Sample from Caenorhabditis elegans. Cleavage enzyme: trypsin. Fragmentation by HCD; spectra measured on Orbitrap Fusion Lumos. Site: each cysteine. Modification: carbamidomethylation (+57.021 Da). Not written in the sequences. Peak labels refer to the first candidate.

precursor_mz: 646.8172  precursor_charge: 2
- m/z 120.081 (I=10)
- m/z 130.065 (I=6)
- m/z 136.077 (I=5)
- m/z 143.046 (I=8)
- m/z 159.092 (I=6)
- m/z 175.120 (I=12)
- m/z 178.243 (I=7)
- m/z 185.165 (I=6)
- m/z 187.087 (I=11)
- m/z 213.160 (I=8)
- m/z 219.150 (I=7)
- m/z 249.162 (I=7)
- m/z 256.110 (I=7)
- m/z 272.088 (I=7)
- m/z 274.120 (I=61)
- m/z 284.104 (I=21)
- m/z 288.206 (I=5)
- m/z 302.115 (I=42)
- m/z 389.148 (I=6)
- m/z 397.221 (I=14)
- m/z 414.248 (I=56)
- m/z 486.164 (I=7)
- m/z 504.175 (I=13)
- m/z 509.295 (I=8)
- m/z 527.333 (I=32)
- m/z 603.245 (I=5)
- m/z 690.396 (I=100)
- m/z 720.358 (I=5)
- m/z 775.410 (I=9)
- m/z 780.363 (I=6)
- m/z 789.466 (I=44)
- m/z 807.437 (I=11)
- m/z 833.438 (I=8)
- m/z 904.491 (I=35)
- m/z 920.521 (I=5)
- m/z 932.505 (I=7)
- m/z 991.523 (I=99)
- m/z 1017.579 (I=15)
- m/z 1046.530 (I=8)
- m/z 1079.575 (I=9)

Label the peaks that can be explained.
* 136.077 = Y immonium
* 159.092 = W immonium
* 175.120 = y1
* 274.120 = a2
* 284.104 = b2-H2O
* 302.115 = b2
* 389.148 = b3
* 397.221 = y4-NH3
* 414.248 = y4
* 486.164 = b4-H2O
* 504.175 = b4
* 527.333 = y5
* 603.245 = b5
* 690.396 = y6
* 789.466 = y7
* 904.491 = y8
* 991.523 = y9

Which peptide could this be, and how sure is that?
#1 DWSDVYLPAAR 0.99

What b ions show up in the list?
b2, b3, b4 and b5.